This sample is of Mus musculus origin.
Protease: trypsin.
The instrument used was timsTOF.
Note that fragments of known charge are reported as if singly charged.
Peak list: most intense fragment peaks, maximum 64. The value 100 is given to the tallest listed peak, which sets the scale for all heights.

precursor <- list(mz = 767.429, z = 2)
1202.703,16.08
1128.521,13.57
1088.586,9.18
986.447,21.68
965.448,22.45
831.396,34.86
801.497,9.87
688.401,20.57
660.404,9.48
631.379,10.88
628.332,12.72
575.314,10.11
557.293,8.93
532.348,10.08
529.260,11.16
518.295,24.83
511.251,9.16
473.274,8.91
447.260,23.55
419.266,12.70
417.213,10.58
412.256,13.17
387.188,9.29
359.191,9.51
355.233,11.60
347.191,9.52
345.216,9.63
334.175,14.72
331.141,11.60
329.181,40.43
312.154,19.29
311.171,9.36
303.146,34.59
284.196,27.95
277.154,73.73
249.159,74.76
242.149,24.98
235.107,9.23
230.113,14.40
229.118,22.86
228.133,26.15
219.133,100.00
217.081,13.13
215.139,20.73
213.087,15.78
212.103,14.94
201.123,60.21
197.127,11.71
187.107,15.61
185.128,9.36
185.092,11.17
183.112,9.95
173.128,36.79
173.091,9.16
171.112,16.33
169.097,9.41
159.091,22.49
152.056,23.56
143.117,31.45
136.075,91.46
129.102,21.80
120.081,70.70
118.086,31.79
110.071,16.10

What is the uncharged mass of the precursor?
With 1.00728 as the proton mass, (m/z − 1.00728) × 2 = 1532.843 Da.

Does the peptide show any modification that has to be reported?
Negative.

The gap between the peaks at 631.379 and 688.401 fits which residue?
It works out to 57.022, which fits glycine (G) (residue mass 57.021).

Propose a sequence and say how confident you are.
{"LYIGLAGLATDVQTV": "98%"}

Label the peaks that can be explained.
- y1, 118.086
- imm(Y), 136.075
- y2-H2O, 201.123
- y2, 219.133
- internal GLA, 242.149
- a2, 249.159
- b2, 277.154
- internal IGL, 284.196
- y3-H2O, 329.181
- internal YIG, 334.175
- y3, 347.191
- internal IGLA, 355.233
- internal ATDV, 387.188
- a4, 419.266
- b4, 447.260
- b6, 631.379
- a7, 660.404
- b7, 688.401
- b11, 1088.586

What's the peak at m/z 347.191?
m/z 347.191 is identified as y3, representing the last 3 residues (QTV), charge 1+.